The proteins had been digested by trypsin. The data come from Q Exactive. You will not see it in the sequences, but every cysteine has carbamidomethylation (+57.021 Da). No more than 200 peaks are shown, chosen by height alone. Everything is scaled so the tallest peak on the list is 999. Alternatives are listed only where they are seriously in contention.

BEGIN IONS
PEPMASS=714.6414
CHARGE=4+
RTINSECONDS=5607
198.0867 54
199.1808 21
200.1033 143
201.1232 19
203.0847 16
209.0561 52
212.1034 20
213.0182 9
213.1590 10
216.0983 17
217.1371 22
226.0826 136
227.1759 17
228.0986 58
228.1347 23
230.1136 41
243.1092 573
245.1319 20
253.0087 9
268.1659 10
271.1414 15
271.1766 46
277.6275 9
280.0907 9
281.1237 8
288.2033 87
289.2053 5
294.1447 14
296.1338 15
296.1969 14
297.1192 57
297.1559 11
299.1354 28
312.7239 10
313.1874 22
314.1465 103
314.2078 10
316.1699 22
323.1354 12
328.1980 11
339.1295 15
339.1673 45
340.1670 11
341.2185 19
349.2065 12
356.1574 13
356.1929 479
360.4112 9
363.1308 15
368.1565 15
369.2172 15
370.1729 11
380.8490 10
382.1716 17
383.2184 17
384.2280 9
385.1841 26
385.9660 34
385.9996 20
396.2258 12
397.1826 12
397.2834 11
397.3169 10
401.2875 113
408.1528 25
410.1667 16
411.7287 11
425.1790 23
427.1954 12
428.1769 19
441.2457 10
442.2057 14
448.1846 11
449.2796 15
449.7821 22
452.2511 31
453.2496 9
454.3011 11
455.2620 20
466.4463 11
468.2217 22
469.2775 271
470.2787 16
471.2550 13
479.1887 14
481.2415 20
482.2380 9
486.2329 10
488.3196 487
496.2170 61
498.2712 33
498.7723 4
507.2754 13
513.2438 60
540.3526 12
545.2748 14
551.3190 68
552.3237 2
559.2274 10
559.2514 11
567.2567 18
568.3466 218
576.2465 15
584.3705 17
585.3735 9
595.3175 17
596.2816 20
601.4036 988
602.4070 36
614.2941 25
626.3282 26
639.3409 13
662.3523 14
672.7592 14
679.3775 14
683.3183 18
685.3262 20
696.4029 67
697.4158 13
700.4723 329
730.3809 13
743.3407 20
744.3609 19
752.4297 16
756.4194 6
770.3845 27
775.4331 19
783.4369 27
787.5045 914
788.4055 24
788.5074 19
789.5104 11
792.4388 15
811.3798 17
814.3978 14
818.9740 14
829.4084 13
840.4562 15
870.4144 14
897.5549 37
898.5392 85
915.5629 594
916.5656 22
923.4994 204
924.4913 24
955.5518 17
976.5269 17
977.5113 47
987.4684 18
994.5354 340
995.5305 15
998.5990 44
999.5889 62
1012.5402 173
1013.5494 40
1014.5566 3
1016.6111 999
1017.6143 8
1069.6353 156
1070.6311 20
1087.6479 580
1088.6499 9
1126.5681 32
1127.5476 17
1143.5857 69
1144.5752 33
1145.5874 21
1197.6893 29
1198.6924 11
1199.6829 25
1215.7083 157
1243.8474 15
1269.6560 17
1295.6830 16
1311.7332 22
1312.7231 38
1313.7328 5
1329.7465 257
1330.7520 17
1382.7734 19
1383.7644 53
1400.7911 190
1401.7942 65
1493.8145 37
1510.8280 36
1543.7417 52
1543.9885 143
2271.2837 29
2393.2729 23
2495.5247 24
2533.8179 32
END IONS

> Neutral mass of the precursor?
Neutral mass: 2854.536 Da; formula: (m/z − 1.00728) × 4.

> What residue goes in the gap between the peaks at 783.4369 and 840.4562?
Delta = 57.0193; match: glycine (G) (residue mass 57.0215).

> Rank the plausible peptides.
NQILVQSGTAMLAQANQATQSVLSLLR, high

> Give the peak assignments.
m/z 198.0867: internal QS-H2O
m/z 199.1808: internal IL-CO
m/z 200.1033: internal AQ
m/z 201.1232: internal LS
m/z 203.0847: internal AM
m/z 212.1034: internal TQ-H2O
m/z 213.1590: internal LV
m/z 216.0983: internal QS
m/z 217.1371: internal ML-CO
m/z 226.0826: b2-NH3
m/z 227.1759: internal IL
m/z 228.1347: internal VQ
m/z 230.1136: internal TQ
m/z 243.1092: b2
m/z 245.1319: internal ML
m/z 271.1414: internal AQA
m/z 271.1766: y2-NH3
m/z 288.2033: y2
m/z 289.2053: y2 isotope
m/z 296.1969: internal LSL-H2O
m/z 313.1874: internal LAQ
m/z 314.1465: internal QAN
m/z 314.2078: internal LSL
m/z 316.1699: internal AML
m/z 328.1980: a3
m/z 339.1673: b3-NH3
m/z 340.1670: b3-NH3 isotope
m/z 341.2185: internal LVQ
m/z 356.1929: b3
m/z 385.1841: internal AQAN
m/z 401.2875: y3
m/z 442.2057: internal QANQ
m/z 449.2796: y8-H2O++
m/z 452.2511: b4-NH3
m/z 454.3011: internal QILV
m/z 469.2775: b4
m/z 470.2787: b4 isotope
m/z 488.3196: y4
m/z 540.3526: a5
m/z 551.3190: b5-NH3
m/z 552.3237: b5-NH3 isotope
m/z 568.3466: b5
m/z 601.4036: y5
m/z 602.4070: y5 isotope
m/z 679.3775: b6-NH3
m/z 696.4029: b6
m/z 700.4723: y6
m/z 756.4194: y14-NH3++
m/z 783.4369: b7
m/z 787.5045: y7
m/z 788.5074: y7 isotope
m/z 789.5104: y7 2nd isotope
m/z 840.4562: b8
m/z 897.5549: y8-H2O
m/z 898.5392: y8-NH3
m/z 915.5629: y8
m/z 916.5656: y8 isotope
m/z 923.4994: b9-H2O
m/z 994.5354: b10-H2O
m/z 995.5305: b10-H2O isotope
m/z 998.5990: y9-H2O
m/z 999.5889: y9-NH3
m/z 1012.5402: b10
m/z 1013.5494: b10 isotope
m/z 1014.5566: b10 2nd isotope
m/z 1016.6111: y9
m/z 1017.6143: y9 isotope
m/z 1069.6353: y10-H2O
m/z 1070.6311: y10-H2O isotope
m/z 1087.6479: y10
m/z 1088.6499: y10 isotope
m/z 1143.5857: b11
m/z 1197.6893: y11-H2O
m/z 1198.6924: y11-H2O isotope
m/z 1215.7083: y11
m/z 1311.7332: y12-H2O
m/z 1312.7231: y12-NH3
m/z 1313.7328: y12-NH3 isotope
m/z 1329.7465: y12
m/z 1330.7520: y12 isotope
m/z 1382.7734: y13-H2O
m/z 1383.7644: y13-NH3
m/z 1400.7911: y13
m/z 1401.7942: y13 isotope
m/z 1510.8280: y14-H2O

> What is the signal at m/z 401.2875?
The annotation at m/z 401.2875 is y3, which stands for the last 3 residues (LLR), charge 1+.

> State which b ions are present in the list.
b2, b3, b4, b5, b6, b7, b8, b10 and b11.